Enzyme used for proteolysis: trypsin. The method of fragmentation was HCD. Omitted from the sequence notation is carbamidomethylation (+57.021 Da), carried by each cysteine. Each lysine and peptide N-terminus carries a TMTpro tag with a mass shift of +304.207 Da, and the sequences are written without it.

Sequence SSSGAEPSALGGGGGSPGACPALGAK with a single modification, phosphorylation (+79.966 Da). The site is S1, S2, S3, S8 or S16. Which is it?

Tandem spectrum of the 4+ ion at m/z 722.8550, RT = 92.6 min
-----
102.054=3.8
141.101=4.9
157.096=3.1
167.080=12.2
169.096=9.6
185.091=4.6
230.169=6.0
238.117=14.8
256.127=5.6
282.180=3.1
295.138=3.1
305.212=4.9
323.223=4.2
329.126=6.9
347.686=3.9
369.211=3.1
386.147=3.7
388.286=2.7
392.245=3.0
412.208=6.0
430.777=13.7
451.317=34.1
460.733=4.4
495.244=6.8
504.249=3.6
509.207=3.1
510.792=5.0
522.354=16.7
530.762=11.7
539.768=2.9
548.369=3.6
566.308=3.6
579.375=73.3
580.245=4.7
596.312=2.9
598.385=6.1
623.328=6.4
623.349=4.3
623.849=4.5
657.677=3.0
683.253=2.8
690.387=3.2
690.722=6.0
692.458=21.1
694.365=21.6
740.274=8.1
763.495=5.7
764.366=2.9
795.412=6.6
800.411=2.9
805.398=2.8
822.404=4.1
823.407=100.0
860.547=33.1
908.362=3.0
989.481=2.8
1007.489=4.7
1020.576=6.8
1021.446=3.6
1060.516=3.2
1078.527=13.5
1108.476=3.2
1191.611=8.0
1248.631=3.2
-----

Answer: S16 (SSSGAEPSALGGGGGS(ph)PGACPALGAK). b8 at 1007.489, b9 at 1078.527 and b10 at 1191.611 will fit S16 but will not fit S8. The ion evidence from b5 at 694.365, b6 at 823.407 and b9 at 1078.527 matches a modified S16 and not a modification on S3. Checked against b5 at 694.365, b6 at 823.407 and b9 at 1078.527: S16 fits, no fit for S2.

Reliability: almost certain, 99%
Peak annotations: 451.317 = y1; 522.354 = y2; 579.375 = y3; 692.458 = y4; 763.495 = y5; 860.547 = y6; 430.777 = y6²⁺; 1020.576 = y7; 510.792 = y7²⁺; 623.349 = y10²⁺; 392.245 = b1; 566.308 = b3; 623.328 = b4; 694.365 = b5; 823.407 = b6; 1007.489 = b8; 1078.527 = b9; 1191.611 = b10; 1248.631 = b11; 800.411 = y16-H3PO4²⁺; 805.398 = b6-H2O; 989.481 = b8-H2O; 1060.516 = b9-H2O; 795.412 = a6; 141.101 = internal PA-CO; 157.096 = internal PS-CO; 167.080 = internal PS-H2O; 169.096 = internal PA; 185.091 = internal PS; 238.117 = internal PSA-H2O; 256.127 = internal PSA; 282.180 = internal PAL; 329.126 = internal ACP; 369.211 = internal PSAL; 386.147 = internal PGAC; 102.054 = immonium E; 305.212 = whole tag; 623.849 = y10²⁺+i